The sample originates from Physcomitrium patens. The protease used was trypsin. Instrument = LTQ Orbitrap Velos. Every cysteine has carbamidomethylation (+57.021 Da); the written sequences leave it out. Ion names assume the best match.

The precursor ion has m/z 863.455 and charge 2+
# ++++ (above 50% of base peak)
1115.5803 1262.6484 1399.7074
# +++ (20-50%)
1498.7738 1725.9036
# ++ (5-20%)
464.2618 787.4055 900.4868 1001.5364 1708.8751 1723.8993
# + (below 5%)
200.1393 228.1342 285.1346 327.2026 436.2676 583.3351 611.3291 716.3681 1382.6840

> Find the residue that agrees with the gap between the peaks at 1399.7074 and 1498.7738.
gap=99.0664; residue=valine (V); residue mass=99.0684

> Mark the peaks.
ion	m/z
y_6	716.3681
y_7 +A	787.4055
y_8 +L	900.4868
y_9 +T	1001.5364
y_10 +N	1115.5803
y_11 +F	1262.6484
y_12 +H	1399.7074
y_13 +V	1498.7738
b_2 +NI	228.1342
b_3 +V	327.2026
b_4 +H	464.2618
b_5 +F	611.3291
y_12-NH3	1382.6840
a_2	200.1393
a_4	436.2676
a_5	583.3351
precursor	1725.9036
int. HF	285.1346

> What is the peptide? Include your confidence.
NIVHFNTLANQAVER (prob. 99%)

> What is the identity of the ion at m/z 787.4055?
m/z 787.4055, ion y_7, the last 7 residues (ANQAVER), charge 1+.

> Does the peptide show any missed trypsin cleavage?
None were missed.

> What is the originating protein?
V-type proton ATPase catalytic subunit A (LOC112275512, A9RHN4), residues 546 to 560; it is shared, with other genes numbering 2.